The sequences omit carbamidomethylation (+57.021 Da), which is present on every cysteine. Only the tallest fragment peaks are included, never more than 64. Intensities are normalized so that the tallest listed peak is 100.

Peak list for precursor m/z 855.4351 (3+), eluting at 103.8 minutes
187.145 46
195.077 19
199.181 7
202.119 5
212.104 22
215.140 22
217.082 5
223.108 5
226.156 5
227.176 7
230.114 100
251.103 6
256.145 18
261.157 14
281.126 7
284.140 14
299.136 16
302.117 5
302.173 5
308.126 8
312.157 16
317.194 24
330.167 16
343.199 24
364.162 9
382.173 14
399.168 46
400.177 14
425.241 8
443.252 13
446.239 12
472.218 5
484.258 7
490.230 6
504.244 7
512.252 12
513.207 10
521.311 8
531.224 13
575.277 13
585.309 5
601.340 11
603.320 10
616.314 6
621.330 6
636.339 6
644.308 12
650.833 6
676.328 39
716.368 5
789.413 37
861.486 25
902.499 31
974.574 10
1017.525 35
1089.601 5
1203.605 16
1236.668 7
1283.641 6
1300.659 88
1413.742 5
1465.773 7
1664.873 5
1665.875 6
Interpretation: TISYGVPNSTMIPWDILTEEQR(+14.02)
P(correct): 80%
Alternative assignments: TISYGVPNSTMIPWDILTEE(+14.02)QR, probability 10%
The fragments leave the site open.
Taxon: Kuenenia stuttgartiensis
Neutral mass: 2563.283 Da
Labelled peaks, taking the likeliest candidate:
187.145 46 a2
195.077 19 none
199.181 7 int IL-28
202.119 5 none
212.104 22 int PN
215.140 22 b2
217.082 5 none
223.108 5 int SY-28
226.156 5 none
227.176 7 int IL
230.114 100 none
251.103 6 int SY
256.145 18 int PW-28
261.157 14 none
281.126 7 int PNS-18
284.140 14 int PW
299.136 16 int PNS
302.117 5 int WD
302.173 5 b3
308.126 8 int SYG
312.157 16 none
317.194 24 y2
330.167 16 none
343.199 24 none
364.162 9 none
382.173 14 none
399.168 46 int PWD
400.177 14 none
425.241 8 none
443.252 13 int DILT
446.239 12 y3
472.218 5 none
484.258 7 none
490.230 6 none
504.244 7 b5-18
512.252 12 int IPWD
513.207 10 none
521.311 8 none
531.224 13 int PNSTM
575.277 13 y4
585.309 5 none
601.340 11 none
603.320 10 b6-18
616.314 6 none
621.330 6 b6
636.339 6 none
644.308 12 int PNSTMI
650.833 6 y10^2+
676.328 39 y5
716.368 5 none
789.413 37 y6
861.486 25 none
902.499 31 y7
974.574 10 none
1017.525 35 y8
1089.601 5 none
1203.605 16 y9
1236.668 7 none
1283.641 6 y10-17
1300.659 88 y10
1413.742 5 y11
1465.773 7 none
1664.873 5 none
1665.875 6 none

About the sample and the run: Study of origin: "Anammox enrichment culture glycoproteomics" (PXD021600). Species listed for the study: Candidatus Kuenenia stuttgartensis and Candidatus Brocadia sapporoensis. Bead-beating lysis, TCA precipitation, reduction/alkylation, trypsin digestion, HLB desalting, optional ZIC glycopeptide enrichment or in-gel digestion; nanoLC C18 on Q Exactive Plus, DDA top10 (MS2 17K or 140K resolution). Recorded for this sample: material: enrichment culture biomass. The proteins had been digested by trypsin. The fragments were produced by HCD.